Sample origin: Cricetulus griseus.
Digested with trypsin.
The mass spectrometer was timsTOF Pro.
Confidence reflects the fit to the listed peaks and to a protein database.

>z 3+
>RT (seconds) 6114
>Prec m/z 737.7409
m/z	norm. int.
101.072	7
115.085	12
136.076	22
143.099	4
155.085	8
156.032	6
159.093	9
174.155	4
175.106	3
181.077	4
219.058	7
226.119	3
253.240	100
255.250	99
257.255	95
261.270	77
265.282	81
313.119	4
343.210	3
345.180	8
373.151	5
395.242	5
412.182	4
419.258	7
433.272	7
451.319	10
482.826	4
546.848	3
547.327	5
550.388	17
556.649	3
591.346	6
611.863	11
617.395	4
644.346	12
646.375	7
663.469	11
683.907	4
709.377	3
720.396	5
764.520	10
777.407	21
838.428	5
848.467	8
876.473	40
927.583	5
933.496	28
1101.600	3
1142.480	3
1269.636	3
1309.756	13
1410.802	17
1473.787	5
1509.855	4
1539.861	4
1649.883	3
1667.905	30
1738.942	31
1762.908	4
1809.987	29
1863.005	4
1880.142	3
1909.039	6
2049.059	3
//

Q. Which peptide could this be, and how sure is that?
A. [+304.2071]-NLK[+304.2071]EESTQEAAVLNG
Match confidence: 99%

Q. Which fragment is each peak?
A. 101.072 (immonium Q), 419.258 (b1), 482.826 (b3++), 611.863 (b5++), 646.375 (b6-H2O++), 1309.756 (b6), 1410.802 (b7), 1649.883 (b9-H2O), 1667.905 (b9), 1738.942 (b10), 1809.987 (b11), 1909.039 (b12)